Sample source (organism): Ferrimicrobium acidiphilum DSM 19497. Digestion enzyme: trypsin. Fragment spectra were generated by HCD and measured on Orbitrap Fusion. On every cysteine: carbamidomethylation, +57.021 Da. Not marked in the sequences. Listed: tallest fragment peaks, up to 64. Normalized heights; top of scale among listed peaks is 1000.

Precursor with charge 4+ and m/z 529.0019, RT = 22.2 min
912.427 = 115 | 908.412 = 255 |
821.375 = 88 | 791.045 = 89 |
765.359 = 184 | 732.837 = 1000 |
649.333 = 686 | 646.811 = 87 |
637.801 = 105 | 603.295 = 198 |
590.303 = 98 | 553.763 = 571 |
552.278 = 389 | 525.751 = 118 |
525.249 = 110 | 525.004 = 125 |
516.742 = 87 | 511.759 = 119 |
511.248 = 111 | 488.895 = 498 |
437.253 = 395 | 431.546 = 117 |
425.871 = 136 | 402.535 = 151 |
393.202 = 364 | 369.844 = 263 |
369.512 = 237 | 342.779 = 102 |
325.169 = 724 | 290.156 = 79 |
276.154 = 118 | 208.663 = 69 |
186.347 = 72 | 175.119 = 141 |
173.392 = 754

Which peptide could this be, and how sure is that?
- VRGEHGEFHGVSGDPDYVR 99%

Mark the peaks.
175.119: y1, 290.156: b5++, 325.169: y5++, 369.512: b10+++, 369.844: b10+++ isotope, 402.535: b11+++, 431.546: b12+++, 437.253: y3, 488.895: b14+++, 516.742: b9-NH3++, 525.249: b9++, 525.751: b9++ isotope, 552.278: y4, 553.763: b10++, 603.295: b11++, 637.801: b12-H2O++, 646.811: b12++, 649.333: y5, 732.837: b14++, 765.359: b7, 821.375: y7, 908.412: y8, 912.427: b8